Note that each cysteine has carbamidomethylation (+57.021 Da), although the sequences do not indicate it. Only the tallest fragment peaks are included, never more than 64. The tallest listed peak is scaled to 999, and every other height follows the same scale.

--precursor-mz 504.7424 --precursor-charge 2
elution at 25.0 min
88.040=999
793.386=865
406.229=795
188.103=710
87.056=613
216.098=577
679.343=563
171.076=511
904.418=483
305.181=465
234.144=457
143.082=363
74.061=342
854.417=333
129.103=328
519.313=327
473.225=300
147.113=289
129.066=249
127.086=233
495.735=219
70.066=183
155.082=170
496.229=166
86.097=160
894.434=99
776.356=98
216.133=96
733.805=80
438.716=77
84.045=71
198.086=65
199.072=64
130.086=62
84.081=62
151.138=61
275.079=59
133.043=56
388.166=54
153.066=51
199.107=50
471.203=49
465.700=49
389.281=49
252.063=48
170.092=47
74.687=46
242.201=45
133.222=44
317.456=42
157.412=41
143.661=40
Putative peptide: NTNCLTASK, 0.99
Elemental formula: C39H69N13O16S; Intensity explained: 62%; Bond coverage: 8 of 8; Species: Homo sapiens; Observed mass: 1007.470 Da; Residues the ladder does not order: none
Ions assigned:
| m/z | ion |
|---|---|
| 147.113 | y1 |
| 234.144 | y2 |
| 305.181 | y3 |
| 406.229 | y4 |
| 519.313 | y5 |
| 679.343 | y6 |
| 793.386 | y7 |
| 894.434 | y8 |
| 216.098 | b2 |
| 129.103 | y1-18 |
| 130.086 | y1-17 |
| 216.133 | y2-18 |
| 776.356 | y7-17 |
| 438.716 | y8-18^2+ |
| 198.086 | b2-18 |
| 199.072 | b2-17 |
| 87.056 | a1 |
| 188.103 | a2 |
| 495.735 | parent-18^2+ |
| 496.229 | parent-17^2+ |
| 275.079 | internal NC |
| 388.166 | internal NCL |
| 74.061 | imm T |
| 84.081 | imm K-17 |
| 86.097 | imm L/I |
| 133.043 | imm C(cam) |

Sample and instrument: Material from Homo sapiens was analysed. Recorded for this sample: strain: HCA2-hTert; material: primary fibroblasts; genotype: wild type; treatment: heavy SILAC labeling (13C6 Arg, 13C6 Lys); time: 4 days of labeling; medium: SILAC MEM with 15% dialyzed FBS; setting: confluent quiescent culture; fraction: 2. Peptide fragmentation: HCD.